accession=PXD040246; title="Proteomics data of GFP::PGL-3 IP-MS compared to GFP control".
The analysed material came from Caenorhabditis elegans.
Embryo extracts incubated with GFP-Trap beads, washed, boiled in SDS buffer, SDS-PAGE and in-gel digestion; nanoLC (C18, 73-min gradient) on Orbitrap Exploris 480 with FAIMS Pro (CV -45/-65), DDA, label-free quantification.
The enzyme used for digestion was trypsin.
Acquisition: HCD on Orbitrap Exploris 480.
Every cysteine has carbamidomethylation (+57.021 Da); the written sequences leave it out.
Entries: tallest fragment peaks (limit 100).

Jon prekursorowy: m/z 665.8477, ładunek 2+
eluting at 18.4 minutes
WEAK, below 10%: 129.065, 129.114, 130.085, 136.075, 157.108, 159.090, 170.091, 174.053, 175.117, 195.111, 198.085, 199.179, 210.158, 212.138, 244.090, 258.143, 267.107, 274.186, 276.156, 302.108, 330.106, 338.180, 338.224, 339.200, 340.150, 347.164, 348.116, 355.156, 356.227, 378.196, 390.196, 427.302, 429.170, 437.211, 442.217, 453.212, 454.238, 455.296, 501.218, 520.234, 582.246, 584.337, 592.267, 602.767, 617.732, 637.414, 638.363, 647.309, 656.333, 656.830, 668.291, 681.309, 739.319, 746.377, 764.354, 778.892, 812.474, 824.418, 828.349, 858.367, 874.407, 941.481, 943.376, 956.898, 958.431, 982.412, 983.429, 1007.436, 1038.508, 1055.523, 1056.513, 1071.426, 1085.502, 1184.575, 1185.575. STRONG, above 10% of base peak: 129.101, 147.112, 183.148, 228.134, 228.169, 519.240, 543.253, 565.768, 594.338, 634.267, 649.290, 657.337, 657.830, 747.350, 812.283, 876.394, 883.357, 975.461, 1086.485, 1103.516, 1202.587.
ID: KVQVELDENEK
Match probability: 99%
Not ruled out: none
Mods: none; Elemental formula: C56H95N15O22; Precursor mass error: +2.4 ppm; Bond coverage: 10 of 10; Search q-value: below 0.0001; Protein: F-box domain-containing protein (pes-2.1, G5ECQ5); Protein positions: 94-104; Organism: Caenorhabditis elegans; Observed mass: 1329.681 Da; Residues whose order the peaks leave open: none
Identified fragments:
m/z 129.101: y1-H2O
m/z 130.085: y1-NH3
m/z 147.112: y1
m/z 210.158: b2-H2O
m/z 228.134: int VQ
m/z 228.169: b2
m/z 244.090: int EN
m/z 258.143: y2-H2O
m/z 276.156: y2
m/z 339.200: b3-NH3
m/z 356.227: b3
m/z 390.196: y3
m/z 427.302: a4
m/z 455.296: b4
m/z 519.240: y4
m/z 543.253: y9-H2O++
m/z 584.337: b5
m/z 634.267: y5
m/z 656.830: parent-H2O++
m/z 657.337: parent-NH3++
m/z 747.350: y6
m/z 858.367: y7-H2O
m/z 876.394: y7
m/z 941.481: b8
m/z 958.431: y8-NH3
m/z 975.461: y8
m/z 1038.508: b9-NH3
m/z 1055.523: b9
m/z 1085.502: y9-H2O
m/z 1086.485: y9-NH3
m/z 1103.516: y9
m/z 1184.575: b10
m/z 1185.575: y10-NH3
m/z 1202.587: y10